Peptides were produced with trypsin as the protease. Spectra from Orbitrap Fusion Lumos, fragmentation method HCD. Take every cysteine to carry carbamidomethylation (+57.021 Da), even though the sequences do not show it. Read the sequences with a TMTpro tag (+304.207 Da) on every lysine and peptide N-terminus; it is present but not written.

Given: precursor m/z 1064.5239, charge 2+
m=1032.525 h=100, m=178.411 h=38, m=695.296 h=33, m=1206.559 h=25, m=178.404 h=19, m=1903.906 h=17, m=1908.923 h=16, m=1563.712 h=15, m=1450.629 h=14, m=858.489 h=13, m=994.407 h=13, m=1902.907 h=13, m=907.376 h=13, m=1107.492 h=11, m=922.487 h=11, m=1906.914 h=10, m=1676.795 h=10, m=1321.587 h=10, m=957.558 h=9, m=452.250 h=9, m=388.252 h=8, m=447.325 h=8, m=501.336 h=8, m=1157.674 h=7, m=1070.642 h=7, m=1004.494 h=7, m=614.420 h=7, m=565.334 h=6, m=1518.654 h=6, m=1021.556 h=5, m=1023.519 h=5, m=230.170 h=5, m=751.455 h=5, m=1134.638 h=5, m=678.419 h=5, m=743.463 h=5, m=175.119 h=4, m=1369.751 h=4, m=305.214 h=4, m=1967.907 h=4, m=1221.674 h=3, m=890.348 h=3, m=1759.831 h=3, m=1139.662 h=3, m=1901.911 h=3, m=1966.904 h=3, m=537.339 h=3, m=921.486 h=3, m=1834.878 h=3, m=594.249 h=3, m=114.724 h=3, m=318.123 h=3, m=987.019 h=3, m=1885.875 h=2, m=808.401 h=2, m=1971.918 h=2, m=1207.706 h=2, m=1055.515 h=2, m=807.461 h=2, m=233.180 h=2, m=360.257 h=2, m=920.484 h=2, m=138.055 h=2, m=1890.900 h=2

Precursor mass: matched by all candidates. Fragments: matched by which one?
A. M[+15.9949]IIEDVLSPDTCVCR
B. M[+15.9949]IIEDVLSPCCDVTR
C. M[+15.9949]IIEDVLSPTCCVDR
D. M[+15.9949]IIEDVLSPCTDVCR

Answer: A

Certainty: firm, 99%
Matched peaks:
- 175.119: y1
- 305.214: tag ion
- 318.123: y2-NH3
- 452.250: b1
- 501.336: b2-CH4SO
- 537.339: a2
- 565.334: b2
- 594.249: y4
- 614.420: b3-CH4SO
- 678.419: b3
- 695.296: y5
- 743.463: b4-CH4SO
- 807.461: b4
- 858.489: b5-CH4SO
- 890.348: y7-NH3
- 907.376: y7
- 922.487: b5
- 957.558: b6-CH4SO
- 994.407: y8
- 1021.556: b6
- 1032.525: precursor-CH4SO^2+
- 1055.515: precursor-H2O^2+
- 1070.642: b7-CH4SO
- 1107.492: y9
- 1134.638: b7
- 1157.674: b8-CH4SO
- 1206.559: y10
- 1221.674: b8
- 1321.587: y11
- 1369.751: b10-CH4SO
- 1450.629: y12
- 1563.712: y13
- 1676.795: y14